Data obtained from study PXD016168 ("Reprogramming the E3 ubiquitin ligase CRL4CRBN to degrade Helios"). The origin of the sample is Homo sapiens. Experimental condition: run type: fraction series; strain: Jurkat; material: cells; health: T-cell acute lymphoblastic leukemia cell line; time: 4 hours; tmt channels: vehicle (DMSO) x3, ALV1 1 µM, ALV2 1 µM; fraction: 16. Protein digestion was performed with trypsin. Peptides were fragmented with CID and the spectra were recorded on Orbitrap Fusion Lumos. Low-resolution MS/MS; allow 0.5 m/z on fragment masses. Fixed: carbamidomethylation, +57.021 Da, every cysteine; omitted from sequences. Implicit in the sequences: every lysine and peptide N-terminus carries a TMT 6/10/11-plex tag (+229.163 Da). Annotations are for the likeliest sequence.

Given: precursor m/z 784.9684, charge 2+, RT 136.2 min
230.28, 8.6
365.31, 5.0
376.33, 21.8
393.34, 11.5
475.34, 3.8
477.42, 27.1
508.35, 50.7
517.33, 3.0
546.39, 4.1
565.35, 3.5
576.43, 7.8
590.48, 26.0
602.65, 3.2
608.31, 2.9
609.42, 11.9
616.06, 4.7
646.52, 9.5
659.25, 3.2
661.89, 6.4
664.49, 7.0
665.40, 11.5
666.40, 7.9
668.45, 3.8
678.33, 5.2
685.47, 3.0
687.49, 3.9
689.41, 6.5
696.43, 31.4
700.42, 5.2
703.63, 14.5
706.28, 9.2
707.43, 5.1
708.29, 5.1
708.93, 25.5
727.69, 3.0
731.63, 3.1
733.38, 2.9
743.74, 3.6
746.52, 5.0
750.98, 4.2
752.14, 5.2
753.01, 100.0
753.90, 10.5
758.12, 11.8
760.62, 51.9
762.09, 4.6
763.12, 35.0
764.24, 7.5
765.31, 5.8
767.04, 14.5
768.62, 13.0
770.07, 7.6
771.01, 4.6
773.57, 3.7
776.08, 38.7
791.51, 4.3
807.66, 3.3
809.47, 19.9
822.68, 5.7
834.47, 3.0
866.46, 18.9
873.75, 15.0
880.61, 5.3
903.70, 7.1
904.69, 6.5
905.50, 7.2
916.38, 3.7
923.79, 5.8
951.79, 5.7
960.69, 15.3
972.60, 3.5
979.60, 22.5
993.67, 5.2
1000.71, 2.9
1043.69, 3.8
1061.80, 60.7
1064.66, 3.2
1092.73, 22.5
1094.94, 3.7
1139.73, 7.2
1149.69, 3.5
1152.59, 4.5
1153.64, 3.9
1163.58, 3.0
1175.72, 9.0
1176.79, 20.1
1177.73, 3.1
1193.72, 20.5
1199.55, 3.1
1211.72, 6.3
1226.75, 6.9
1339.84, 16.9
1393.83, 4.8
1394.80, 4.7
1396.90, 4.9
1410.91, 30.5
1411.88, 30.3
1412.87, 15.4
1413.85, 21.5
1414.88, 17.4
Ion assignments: y1 at 376.33 | y2 at 477.42 | y3 at 590.48 | y4 at 703.63 | y5 at 760.62 | y6 at 873.75 | y7 at 960.69 | y8 at 1061.80 | y9 at 1176.79 | b1 at 393.34 | b2 at 508.35 | b3 at 609.42 | b4 at 696.43 | b5 at 809.47 | b6 at 866.46 | b7 at 979.60 | b8 at 1092.73 | b9 at 1193.72 | y4-H2O at 685.47 | y8-H2O at 1043.69 | b4-H2O at 678.33 | b5-H2O at 791.51 | b9-H2O at 1175.72 | a1 at 365.31 | a4 at 668.45 | a8 at 1064.66 | precursor-H2O^2 at 776.08 | y9 iso1 at 1177.73
Match: YDTSLGLLTK (0.99)
PTMs: only the fixed ones
Chemical formula: C66[13C]8H123N13[15N]2O21
Monoisotopic mass: 1567.9227 Da
Precursor mass error: -0.3 ppm
Bonds covered: 9 of 9
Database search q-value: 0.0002